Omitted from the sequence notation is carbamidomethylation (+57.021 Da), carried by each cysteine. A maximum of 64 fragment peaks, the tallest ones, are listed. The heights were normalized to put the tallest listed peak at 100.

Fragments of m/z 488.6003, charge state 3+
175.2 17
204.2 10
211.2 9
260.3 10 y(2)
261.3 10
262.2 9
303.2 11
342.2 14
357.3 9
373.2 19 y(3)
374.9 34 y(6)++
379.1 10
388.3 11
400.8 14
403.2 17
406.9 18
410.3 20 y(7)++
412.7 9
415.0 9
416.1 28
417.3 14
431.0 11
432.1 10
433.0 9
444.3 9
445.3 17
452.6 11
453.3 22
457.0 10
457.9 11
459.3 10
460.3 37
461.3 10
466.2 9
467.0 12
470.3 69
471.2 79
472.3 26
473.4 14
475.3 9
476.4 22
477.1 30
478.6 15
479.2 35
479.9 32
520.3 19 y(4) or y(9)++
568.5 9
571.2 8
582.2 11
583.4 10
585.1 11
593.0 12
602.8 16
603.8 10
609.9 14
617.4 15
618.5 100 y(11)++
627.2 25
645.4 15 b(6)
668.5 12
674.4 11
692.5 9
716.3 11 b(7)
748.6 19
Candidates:
1. EVPVGYANNFLLK | 0.99
Mods: none | Formula: C69H106N16O19 | Theoretical neutral mass: 1462.7820 Da | Precursor mass error: -2.0 ppm | Intensity explained: 20% | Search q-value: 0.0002 | Protein: Large ribosomal subunit protein bL9 (rplI, A6QD54) | Location: 20-32 | Protein's organism: Staphylococcus aureus | Neutral mass: 1462.779 Da | Order taken from the database: E1-V2, P3-Y6, N8-F10, L12-K13

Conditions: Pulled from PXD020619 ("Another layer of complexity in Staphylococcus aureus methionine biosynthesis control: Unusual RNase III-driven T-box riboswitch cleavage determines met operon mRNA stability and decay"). Taxon: Staphylococcus aureus subsp. aureus str. Newman. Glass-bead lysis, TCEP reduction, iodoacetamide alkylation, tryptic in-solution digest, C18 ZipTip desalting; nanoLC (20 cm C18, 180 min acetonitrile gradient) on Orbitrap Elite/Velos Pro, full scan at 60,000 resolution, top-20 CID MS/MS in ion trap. Recorded for this sample: strain: Newman; material: cells; medium: chemically defined medium without methionine; treatment: methionine addition after methionine deprivation; dose: 10 mM methionine; time: 60 min after methionine addition; method: Orbitrap Elite, label-free. Enzymatic digestion was performed using trypsin. Fragmentation technique: CID. Low-resolution MS/MS; allow 0.5 m/z on fragment masses.